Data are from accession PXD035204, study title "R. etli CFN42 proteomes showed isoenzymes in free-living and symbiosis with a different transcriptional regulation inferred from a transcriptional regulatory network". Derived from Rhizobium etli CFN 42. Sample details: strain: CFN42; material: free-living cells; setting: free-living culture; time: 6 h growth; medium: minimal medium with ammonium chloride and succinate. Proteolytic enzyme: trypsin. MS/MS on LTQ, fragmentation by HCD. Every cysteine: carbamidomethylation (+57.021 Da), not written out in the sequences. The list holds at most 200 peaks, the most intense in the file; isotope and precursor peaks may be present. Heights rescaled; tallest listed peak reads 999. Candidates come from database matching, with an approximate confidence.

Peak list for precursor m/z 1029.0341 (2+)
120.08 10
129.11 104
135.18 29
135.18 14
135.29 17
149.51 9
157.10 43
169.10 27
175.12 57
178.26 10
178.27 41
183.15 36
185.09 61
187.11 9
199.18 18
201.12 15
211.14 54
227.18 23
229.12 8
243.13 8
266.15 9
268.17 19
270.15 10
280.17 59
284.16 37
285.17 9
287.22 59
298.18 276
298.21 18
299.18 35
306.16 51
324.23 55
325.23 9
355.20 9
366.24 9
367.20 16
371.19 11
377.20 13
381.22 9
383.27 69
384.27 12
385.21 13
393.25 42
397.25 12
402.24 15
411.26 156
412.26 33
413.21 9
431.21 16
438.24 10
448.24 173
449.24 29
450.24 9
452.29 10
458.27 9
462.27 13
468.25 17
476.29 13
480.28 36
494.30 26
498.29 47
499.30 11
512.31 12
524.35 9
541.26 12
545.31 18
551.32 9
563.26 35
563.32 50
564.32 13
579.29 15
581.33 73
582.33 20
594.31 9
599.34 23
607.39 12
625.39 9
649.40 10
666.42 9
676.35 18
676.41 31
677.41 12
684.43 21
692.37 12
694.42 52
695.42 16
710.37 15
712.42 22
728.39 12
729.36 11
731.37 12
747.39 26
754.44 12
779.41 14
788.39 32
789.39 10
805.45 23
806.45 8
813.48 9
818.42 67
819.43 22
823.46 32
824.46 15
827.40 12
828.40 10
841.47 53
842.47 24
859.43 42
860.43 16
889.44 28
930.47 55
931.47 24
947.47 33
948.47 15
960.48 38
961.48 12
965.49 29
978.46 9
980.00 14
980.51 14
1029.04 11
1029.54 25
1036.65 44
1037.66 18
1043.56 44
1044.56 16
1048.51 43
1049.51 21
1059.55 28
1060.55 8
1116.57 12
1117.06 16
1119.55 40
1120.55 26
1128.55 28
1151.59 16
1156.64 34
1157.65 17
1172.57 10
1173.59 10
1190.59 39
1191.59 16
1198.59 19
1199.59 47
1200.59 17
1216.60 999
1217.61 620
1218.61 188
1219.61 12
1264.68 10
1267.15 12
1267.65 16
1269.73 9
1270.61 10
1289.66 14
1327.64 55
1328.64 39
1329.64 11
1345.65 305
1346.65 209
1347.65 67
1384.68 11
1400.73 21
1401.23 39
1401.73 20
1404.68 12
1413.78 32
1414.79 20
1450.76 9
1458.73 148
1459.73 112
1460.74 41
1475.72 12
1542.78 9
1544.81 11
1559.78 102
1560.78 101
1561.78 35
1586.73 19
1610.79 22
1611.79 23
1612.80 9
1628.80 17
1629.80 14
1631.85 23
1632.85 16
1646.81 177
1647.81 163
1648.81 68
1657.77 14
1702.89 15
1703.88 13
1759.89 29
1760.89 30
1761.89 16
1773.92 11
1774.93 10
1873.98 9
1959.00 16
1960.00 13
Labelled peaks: 175.12: y1 +R, 306.16: y2 +M, 377.20: y3 +A, 448.24: y4 +A, 563.26: y5 +D, 676.35: y6 +I, 747.39: y7 +A, 818.42: y8 +A, 947.47: y9 +E, 1048.51: y10 +T, 1119.55: y11 +A, 1216.60: y12 +P, 1345.65: y13 +E, 1458.73: y14 +L, 1559.78: y15 +T, 1646.81: y16 +S, 1759.89: y17 +L, 185.09: b2 +SP, 298.18: b3 +L, 411.26: b4 +L, 498.29: b5 +S, 599.34: b6 +T, 712.42: b7 +L, 841.47: b8 +E, 1198.59: y12-H2O, 1327.64: y13-H2O, 1628.80: y16-H2O, 280.17: b3-H2O, 393.25: b4-H2O, 480.28: b5-H2O, 581.33: b6-H2O, 694.42: b7-H2O, 823.46: b8-H2O, 157.10: a2, 383.27: a4, 684.43: a7, 169.10: int. PA, 183.15: int. PL-CO, 199.18: int. LL-CO, 201.12: int. LS, 211.14: int. PL, 227.18: int. LL, 229.12: int. ID, 243.13: int. LE, 270.15: int. PAT, 324.23: int. PLL, 371.19: int. AAID, 385.21: int. EAAI, 431.21: int. STLE, 512.31: int. PLLST, 541.26: int. PATEAA, 625.39: int. PLLSTL, 299.18: b3 isotope, 325.23: int. PLL isotope, 384.27: a4 isotope, 412.26: b4 isotope, 449.24: y4 isotope, 499.30: b5 isotope, 582.33: b6-H2O isotope, 695.42: b7-H2O isotope, 819.43: y8 isotope, 824.46: b8-H2O isotope, 842.47: b8 isotope, 948.47: y9 isotope, 1049.51: y10 isotope, 1120.55: y11 isotope, 1217.61: y12 isotope, 1218.61: y12 2nd isotope, 1219.61: y12 3rd isotope, 1328.64: y13-H2O isotope, 1329.64: y13-H2O 2nd isotope, 1346.65: y13 isotope, 1347.65: y13 2nd isotope, 1459.73: y14 isotope, 1460.74: y14 2nd isotope, 1560.78: y15 isotope, 1561.78: y15 2nd isotope, 1629.80: y16-H2O isotope, 1647.81: y16 isotope, 1648.81: y16 2nd isotope, 1760.89: y17 isotope, 1761.89: y17 2nd isotope
Likeliest peptide: SPLLSTLEPATEAAIDAAMR, very strong
Molecular formula: C88H149N23O31S; Precursor error: +1.3 ppm; Share of listed intensity explained: 73%; From protein: 4-hydroxy-tetrahydrodipicolinate synthase (dapAch2, Q2KAF2); Position in protein: 269-288; Organism: Rhizobium etli